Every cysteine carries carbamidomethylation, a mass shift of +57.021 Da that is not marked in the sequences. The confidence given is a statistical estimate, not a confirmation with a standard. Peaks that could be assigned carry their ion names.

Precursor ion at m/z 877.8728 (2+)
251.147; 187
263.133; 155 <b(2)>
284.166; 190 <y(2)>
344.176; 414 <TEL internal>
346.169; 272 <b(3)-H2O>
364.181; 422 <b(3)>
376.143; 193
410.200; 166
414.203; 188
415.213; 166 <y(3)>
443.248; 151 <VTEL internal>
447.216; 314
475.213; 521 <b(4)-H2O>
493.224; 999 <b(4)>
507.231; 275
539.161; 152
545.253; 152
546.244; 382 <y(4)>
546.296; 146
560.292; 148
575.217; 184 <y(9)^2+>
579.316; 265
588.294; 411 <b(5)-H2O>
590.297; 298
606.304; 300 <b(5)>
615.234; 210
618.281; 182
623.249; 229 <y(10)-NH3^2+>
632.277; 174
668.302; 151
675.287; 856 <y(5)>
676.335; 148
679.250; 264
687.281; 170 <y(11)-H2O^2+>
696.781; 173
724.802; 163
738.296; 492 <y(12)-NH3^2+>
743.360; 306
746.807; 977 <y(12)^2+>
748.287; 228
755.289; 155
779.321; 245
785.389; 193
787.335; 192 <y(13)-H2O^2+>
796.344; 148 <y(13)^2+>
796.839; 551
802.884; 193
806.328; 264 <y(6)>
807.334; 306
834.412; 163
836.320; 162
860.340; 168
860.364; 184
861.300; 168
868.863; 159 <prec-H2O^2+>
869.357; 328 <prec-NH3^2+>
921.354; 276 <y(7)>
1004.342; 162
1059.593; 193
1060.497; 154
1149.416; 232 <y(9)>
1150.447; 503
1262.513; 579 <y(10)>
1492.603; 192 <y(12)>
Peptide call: YVTELNNDMEMMHK - 0.99
PTMs: none | Elemental formula: C73H115N19O25S3 | Backbone bonds with an ion: 11 of 13 | Specificity: one end was not made by the enzyme | Order taken from the database: H13-K14

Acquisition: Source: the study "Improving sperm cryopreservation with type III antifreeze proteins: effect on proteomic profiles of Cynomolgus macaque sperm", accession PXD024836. Recorded for this sample: organism: Macaca fascicularis; material: sperm. The digesting enzyme was trypsin. The instrument in this experiment was timsTOF Pro.